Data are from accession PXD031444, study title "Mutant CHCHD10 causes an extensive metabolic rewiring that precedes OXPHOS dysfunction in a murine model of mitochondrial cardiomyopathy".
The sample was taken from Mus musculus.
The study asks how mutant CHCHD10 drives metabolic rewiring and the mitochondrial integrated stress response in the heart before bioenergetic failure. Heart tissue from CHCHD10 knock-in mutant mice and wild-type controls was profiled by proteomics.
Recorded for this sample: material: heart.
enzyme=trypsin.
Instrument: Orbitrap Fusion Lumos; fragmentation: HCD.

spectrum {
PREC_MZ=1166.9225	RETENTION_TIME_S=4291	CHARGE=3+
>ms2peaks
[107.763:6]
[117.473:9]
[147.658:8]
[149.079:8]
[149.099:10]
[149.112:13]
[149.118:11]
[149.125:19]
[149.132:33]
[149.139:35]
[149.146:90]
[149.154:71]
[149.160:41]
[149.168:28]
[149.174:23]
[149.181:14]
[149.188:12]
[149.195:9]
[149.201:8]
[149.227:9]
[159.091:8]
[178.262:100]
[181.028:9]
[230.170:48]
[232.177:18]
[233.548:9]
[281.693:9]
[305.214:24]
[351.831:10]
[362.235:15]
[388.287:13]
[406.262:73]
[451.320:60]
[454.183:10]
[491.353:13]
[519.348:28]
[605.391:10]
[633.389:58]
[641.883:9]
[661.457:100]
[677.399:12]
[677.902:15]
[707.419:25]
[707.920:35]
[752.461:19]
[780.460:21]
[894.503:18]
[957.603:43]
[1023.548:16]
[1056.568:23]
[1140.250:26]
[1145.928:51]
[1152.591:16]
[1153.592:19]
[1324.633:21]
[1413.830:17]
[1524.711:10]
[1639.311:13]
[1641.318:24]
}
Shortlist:
  [+304.2071]-TLNFNEEGDAEEAM[+15.9949]VDNWRPAQPLK[+304.2071]	high
Mods: a TMTpro tag on the N-terminus, oxidation on M14 and a TMTpro tag on K25
Monoisotopic mass: 3497.7382 Da
Share of listed intensity explained: 43%
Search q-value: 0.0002
From protein: Carbonic anhydrase 2 (Ca2, P00920)
Position in protein: 227-251
Organism: Mus musculus
Measured neutral mass: 3497.746 Da
Fragment assignments: 451.320 (y1+ +K[+304.2071]), 661.457 (y3+ +PL), 957.603 (y6+ +PAQ), 1413.830 (y9+ +NWR), 707.419 (y9++), 406.262 (b1+ +[+304.2071]-T), 519.348 (b2+ +L), 633.389 (b3+ +N), 780.460 (b4+ +F), 894.503 (b5+ +N), 1023.548 (b6+ +E), 1152.591 (b7+ +E), 1324.633 (b9+ +GD), 1524.711 (b11+ +AE), 641.883 (y8-NH3++), 491.353 (a2+), 605.391 (a3+), 752.461 (a4+), 159.091 (imm(W)), 305.214 (tag ion), 707.920 (y9++ isotope), 1153.592 (b7+ isotope)